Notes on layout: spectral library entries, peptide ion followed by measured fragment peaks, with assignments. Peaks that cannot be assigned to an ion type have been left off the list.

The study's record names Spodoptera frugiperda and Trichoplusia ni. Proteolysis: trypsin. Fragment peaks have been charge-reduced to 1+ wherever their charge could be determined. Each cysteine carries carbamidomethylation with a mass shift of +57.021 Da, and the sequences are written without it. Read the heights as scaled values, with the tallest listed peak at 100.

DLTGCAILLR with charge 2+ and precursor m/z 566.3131
<peaks>
(159.077,4) int. TG
(175.119,12) y1
(201.124,82) a2
(229.118,24) b2
(288.204,11) y2
(330.169,10) b3
(373.222,4) y6^2
(401.287,21) y3
(514.370,19) y4
(557.304,5) precursor-H2O^2
(585.408,35) y5
(745.441,36) y6
(802.463,93) y7
(903.508,100) y8
</peaks>
Estimated probability: 0.99